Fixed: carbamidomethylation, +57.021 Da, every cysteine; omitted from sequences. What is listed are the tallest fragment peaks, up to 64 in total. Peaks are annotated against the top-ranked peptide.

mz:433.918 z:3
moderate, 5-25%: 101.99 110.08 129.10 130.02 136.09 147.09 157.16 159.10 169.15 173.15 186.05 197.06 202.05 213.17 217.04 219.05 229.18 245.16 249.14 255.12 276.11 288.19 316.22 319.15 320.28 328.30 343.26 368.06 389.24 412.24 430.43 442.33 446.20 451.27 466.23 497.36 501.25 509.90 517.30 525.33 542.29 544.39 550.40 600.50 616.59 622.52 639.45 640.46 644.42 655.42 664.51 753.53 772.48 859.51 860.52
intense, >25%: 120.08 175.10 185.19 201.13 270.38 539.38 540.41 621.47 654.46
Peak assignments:
| m/z | ion |
|---|---|
| 185.19 | a2 |
| 129.10 | y1-H2O |
| 859.51 | y7 |
| 147.09 | y1 |
| 213.17 | b2 |
| 644.42 | y5 |
| 430.43 | y7++ |
| 860.52 | y7 13C |
| 772.48 | y6 |
| 544.39 | y9++ |
| 328.30 | b3 |
Proposed sequence: VLDLSQNNIRK
ID confidence: 0.99
Modified residues: none | Calculated mass: 1298.7306 Da | Intensity explained: 21% | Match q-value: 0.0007 | Organism: Toxoplasma gondii | Neutral mass: 1298.732 Da | Order taken from the database: V1-L2, N7-R10

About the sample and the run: The sample analysed here came from Toxoplasma gondii. Proteolytic enzyme: trypsin. Instrument = Orbitrap Eclipse. Low-resolution MS/MS; allow 0.5 m/z on fragment masses.